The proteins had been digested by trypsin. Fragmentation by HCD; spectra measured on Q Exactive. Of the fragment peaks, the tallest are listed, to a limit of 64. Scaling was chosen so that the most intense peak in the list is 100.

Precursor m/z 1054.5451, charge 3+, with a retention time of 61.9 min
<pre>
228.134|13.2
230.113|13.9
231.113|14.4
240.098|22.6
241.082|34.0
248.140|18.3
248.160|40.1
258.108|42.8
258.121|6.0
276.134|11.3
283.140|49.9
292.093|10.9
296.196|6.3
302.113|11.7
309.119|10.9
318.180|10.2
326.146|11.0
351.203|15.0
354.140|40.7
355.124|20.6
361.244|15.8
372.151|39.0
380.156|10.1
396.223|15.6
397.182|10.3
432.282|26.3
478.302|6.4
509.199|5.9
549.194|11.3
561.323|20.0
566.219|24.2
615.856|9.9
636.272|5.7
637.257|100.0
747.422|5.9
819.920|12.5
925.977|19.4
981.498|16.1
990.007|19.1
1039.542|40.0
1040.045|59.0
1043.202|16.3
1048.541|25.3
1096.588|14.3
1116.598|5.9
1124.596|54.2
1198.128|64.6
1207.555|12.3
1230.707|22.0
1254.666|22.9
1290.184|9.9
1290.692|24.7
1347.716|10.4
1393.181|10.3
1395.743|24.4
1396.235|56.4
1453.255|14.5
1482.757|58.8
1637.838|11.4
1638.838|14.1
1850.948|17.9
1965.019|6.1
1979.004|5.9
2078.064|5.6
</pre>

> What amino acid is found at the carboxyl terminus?
The residue is lysine (K).

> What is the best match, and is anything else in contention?
QENPNALFGIVQGGVYEDLRDVSVEALTK [99%]

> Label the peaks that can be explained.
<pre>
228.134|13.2 int(VQ)
230.113|13.9 a2+
231.113|14.4 none
240.098|22.6 b2-H2O+
241.082|34.0 b2-NH3+
248.140|18.3 none
248.160|40.1 y2+
258.108|42.8 b2+
258.121|6.0 none
276.134|11.3 none
283.140|49.9 int(PNA)
292.093|10.9 none
296.196|6.3 none
302.113|11.7 none
309.119|10.9 none
318.180|10.2 int(LFG)
326.146|11.0 int(NPN)
351.203|15.0 none
354.140|40.7 b3-H2O+
355.124|20.6 b3-NH3+
361.244|15.8 y3+
372.151|39.0 b3+
380.156|10.1 none
396.223|15.6 int(PNAL)
397.182|10.3 int(NPNA)
432.282|26.3 y4+
478.302|6.4 none
509.199|5.9 none
549.194|11.3 none
561.323|20.0 y5+
566.219|24.2 b5-NH3+
615.856|9.9 y11++
636.272|5.7 b6-H2O+
637.257|100.0 b6-NH3+
747.422|5.9 y7+
819.920|12.5 none
925.977|19.4 y17++
981.498|16.1 y18-NH3++
990.007|19.1 y18++
1039.542|40.0 y19++
1040.045|59.0 y19++ isotope
1043.202|16.3 none
1048.541|25.3 p-H2O+++
1096.588|14.3 none
1116.598|5.9 none
1124.596|54.2 y21++
1198.128|64.6 y22++
1207.555|12.3 none
1230.707|22.0 y11+
1254.666|22.9 y23++
1290.184|9.9 y24++
1290.692|24.7 y24++ isotope
1347.716|10.4 none
1393.181|10.3 none
1395.743|24.4 y26++
1396.235|56.4 y26++ isotope
1453.255|14.5 none
1482.757|58.8 none
1637.838|11.4 y14+
1638.838|14.1 y14+ isotope
1850.948|17.9 y17+
1965.019|6.1 none
1979.004|5.9 y18+
2078.064|5.6 y19+
</pre>